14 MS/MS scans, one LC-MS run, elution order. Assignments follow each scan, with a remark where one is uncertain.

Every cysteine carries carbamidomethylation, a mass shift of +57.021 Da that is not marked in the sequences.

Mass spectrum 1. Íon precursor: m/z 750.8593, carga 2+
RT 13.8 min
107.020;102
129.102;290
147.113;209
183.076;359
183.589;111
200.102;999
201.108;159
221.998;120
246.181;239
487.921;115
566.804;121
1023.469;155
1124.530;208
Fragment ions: 129.102 [y1-H2O], 147.113 [y1], 183.076 [b2-NH3], 200.102 [b2], 201.108 [b2 iso1], 246.181 [y2], 1124.530 [y10-CH4SO]
Proposed sequence: AQITGQQM[Oxidation]HEDVK
Probability: 0.90
Precursor error: +0.1 ppm; Share of listed intensity explained: 77%; Bond coverage: 3 of 12

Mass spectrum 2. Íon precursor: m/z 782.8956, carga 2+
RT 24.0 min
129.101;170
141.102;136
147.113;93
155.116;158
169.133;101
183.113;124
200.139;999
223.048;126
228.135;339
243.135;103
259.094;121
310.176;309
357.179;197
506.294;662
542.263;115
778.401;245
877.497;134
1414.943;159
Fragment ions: 129.101 [y1-H2O], 147.113 [y1], 200.139 [a2], 228.135 [b2], 243.135 [internal-IE], 259.094 [internal-EE], 310.176 [y2], 357.179 [b3], 506.294 [y4], 778.401 [y7]
Proposed sequence: NIEETTVNGTPVYK
Probability: 0.90
Precursor error: -0.9 ppm; Share of listed intensity explained: 75%; Bond coverage: 6 of 13

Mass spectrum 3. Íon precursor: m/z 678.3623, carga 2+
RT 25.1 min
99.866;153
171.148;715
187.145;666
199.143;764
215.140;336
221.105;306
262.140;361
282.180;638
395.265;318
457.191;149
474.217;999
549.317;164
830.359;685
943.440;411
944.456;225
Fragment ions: 171.148 [a2], 187.145 [internal-TI-CO], 199.143 [b2], 215.140 [internal-TI], 262.140 [y2], 282.180 [b3-H2O], 395.265 [b4-H2O], 457.191 [y4-NH3], 474.217 [y4], 830.359 [y8], 943.440 [y9]
Proposed sequence: VVTIIGNANPDDK
Probability: 0.90
Precursor error: +0.6 ppm; Share of listed intensity explained: 88%; Bond coverage: 5 of 12

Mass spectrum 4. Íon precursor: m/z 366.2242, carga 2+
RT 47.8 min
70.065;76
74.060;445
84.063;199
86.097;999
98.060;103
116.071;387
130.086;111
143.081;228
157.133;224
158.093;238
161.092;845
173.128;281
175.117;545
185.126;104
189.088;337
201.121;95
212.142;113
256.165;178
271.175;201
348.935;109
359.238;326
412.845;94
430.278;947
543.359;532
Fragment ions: 74.060 [a1], 86.097 [imm L/I], 143.081 [internal-AA], 157.133 [internal-LA-CO], 158.093 [y1-NH3], 161.092 [a2], 173.128 [internal-SL-CO], 175.117 [y1], 185.126 [internal-LA], 189.088 [b2], 201.121 [internal-SL], 256.165 [internal-LAA], 271.175 [y2-NH3], 359.238 [y3], 430.278 [y4], 543.359 [y5]
Proposed sequence: TSLAALR
Probability: 0.98
Precursor error: +0.1 ppm; Share of listed intensity explained: 85%; Bond coverage: 4 of 6

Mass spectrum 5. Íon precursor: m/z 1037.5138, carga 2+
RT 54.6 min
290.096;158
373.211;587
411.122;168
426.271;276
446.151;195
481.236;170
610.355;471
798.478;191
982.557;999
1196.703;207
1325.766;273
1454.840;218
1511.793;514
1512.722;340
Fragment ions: 290.096 [b3], 373.211 [y3], 426.271 [internal-PSLK], 446.151 [b5-H2O], 610.355 [internal-PSPSLK], 798.478 [y7], 982.557 [y9], 1196.703 [y11], 1511.793 [y14]
Proposed sequence: SSDSSVGEETLPSPSLKPEK
Probability: 0.90
Precursor error: +0.8 ppm; Share of listed intensity explained: 75%; Bond coverage: 6 of 19

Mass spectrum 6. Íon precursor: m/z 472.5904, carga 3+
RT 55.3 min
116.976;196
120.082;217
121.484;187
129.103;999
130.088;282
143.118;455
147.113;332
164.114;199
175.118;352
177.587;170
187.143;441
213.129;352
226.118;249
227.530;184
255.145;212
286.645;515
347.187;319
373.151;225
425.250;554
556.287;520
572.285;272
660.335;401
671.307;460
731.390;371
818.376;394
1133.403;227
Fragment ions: 129.103 [y1-H2O], 130.088 [y1-NH3], 147.113 [y1], 213.129 [b4++], 286.645 [b5++], 347.187 [y3], 373.151 [internal-PQM[Oxidation]], 425.250 [b4], 572.285 [b5], 731.390 [y7]
Proposed sequence: KAPQM[Oxidation]IAAELAEK
Probability: 0.90
Precursor error: +0.3 ppm; Share of listed intensity explained: 46%; Bond coverage: 5 of 12

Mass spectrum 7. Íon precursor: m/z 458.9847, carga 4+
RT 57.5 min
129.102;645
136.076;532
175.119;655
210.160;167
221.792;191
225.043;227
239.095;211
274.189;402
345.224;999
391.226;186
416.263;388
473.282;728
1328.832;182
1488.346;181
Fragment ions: 136.076 [imm Y], 175.119 [y1], 210.160 [b2-H2O], 274.189 [y2], 345.224 [y3], 391.226 [b3], 416.263 [y4], 473.282 [y5]
Proposed sequence: KVYDYTKFEGEGAAVR
Probability: 0.90
Precursor error: -0.4 ppm; Share of listed intensity explained: 71%; Bond coverage: 6 of 15

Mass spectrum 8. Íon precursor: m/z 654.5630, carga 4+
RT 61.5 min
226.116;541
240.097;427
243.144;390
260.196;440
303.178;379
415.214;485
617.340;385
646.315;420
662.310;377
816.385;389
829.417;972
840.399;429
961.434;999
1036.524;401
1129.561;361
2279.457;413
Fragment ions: 240.097 [b2-H2O], 260.196 [y2], 415.214 [y7++], 617.340 [y5], 829.417 [y7], 1129.561 [y9]
Proposed sequence: EQM[Oxidation]EGNKPAVEKEWNPDEVELK
Probability: 0.60

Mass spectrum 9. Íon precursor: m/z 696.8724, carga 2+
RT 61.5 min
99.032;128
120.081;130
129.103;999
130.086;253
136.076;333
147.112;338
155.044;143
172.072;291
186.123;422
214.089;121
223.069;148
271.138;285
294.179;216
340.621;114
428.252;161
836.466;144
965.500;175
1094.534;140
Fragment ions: 120.081 [imm F], 129.103 [y1-H2O], 130.086 [y1-NH3], 147.112 [y1], 294.179 [y2], 428.252 [b4], 836.466 [y7], 965.500 [y8], 1094.534 [y9]
Proposed sequence: LGKEESVDQLFK
Probability: 0.90
Precursor error: +0.4 ppm; Share of listed intensity explained: 56%; Bond coverage: 5 of 11

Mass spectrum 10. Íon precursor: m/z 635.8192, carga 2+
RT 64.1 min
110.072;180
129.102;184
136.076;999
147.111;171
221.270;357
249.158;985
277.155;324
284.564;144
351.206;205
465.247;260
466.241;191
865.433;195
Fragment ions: 129.102 [y1-H2O], 136.076 [imm Y], 147.111 [y1], 249.158 [a2], 277.155 [b2], 351.206 [y3], 465.247 [y4], 865.433 [y8]
Proposed sequence: LYEISAENFGK
Probability: 0.99
Precursor error: -0.2 ppm; Share of listed intensity explained: 79%; Bond coverage: 5 of 10

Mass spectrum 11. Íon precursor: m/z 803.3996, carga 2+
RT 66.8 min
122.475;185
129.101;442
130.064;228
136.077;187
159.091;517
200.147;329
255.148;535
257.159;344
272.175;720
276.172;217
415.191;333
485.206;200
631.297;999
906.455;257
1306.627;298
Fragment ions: 129.101 [y1-H2O], 159.091 [imm W], 257.159 [y2-H2O], 272.175 [a2], 276.172 [internal-FK], 415.191 [b3], 631.297 [y6], 906.455 [y8], 1306.627 [y12]
Proposed sequence: WLDADVFKPSGDQK
Probability: 0.90
Precursor error: +0.7 ppm; Share of listed intensity explained: 71%; Bond coverage: 4 of 13

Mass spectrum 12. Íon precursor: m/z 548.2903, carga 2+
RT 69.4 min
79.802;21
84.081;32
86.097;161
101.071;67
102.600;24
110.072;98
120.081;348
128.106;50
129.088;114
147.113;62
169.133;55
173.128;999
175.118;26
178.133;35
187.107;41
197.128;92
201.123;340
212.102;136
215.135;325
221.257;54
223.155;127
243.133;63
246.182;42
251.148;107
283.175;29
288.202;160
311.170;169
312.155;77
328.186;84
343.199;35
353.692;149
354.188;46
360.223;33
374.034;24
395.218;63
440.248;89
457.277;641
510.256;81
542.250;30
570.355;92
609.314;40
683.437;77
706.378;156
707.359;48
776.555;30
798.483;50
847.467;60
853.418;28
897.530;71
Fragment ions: 84.081 [imm K-NH3], 86.097 [imm L/I], 120.081 [imm F], 147.113 [y1], 215.135 [a2], 243.133 [b2], 312.155 [internal-PVD], 353.692 [y6++], 457.277 [internal-IFPV], 510.256 [y4], 706.378 [y6]
Proposed sequence: EIFPVDTFK
Probability: 0.98
Precursor error: +1.1 ppm; Share of listed intensity explained: 36%; Bond coverage: 4 of 8

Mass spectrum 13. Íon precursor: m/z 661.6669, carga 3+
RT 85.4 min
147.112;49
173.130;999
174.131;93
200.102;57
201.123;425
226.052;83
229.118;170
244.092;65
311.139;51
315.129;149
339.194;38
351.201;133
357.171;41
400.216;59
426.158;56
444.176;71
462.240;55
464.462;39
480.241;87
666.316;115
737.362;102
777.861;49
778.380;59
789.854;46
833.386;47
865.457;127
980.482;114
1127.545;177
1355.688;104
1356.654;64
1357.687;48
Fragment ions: 147.112 [y1], 173.130 [a2], 200.102 [internal-AQ], 201.123 [b2], 229.118 [internal-VE], 244.092 [internal-QD], 315.129 [internal-AQD], 351.201 [y3], 462.240 [y4-H2O], 480.241 [y4], 666.316 [y5], 737.362 [y6], 833.386 [y14-H2O++], 865.457 [y7], 980.482 [y8], 1127.545 [y9], 1355.688 [y11]
Proposed sequence: TVVEAQDIFDKAWEGFK
Probability: 0.99
Precursor error: +0.2 ppm; Share of listed intensity explained: 79%; Bond coverage: 10 of 16

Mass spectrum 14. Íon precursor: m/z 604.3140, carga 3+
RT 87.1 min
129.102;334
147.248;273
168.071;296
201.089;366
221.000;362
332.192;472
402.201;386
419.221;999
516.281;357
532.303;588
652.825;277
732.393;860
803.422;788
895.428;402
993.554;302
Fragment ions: 129.102 [y1-H2O], 201.089 [internal-AE], 332.192 [y3], 402.201 [y4-NH3], 419.221 [y4], 516.281 [b5-CH4SO], 532.303 [y5], 732.393 [y7], 803.422 [y8], 895.428 [b8]
Proposed sequence: YGVLM[Oxidation]VSELAEALSGQK
Probability: 0.90
Precursor error: +1.1 ppm; Share of listed intensity explained: 79%; Bond coverage: 6 of 16

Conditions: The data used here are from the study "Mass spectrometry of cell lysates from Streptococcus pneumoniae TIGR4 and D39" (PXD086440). Organisms in this study: Streptococcus pneumoniae TIGR4 and Streptococcus pneumoniae D39. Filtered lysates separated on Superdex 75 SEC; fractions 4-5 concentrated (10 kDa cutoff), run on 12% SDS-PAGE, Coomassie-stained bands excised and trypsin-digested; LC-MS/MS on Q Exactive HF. The sample: strain: TIGR4; genotype: wild type; material: cell lysate; extract: size-exclusion fractions 4-5, >10 kDa, SDS-PAGE band. Protease: trypsin. Instrument: Q Exactive HF.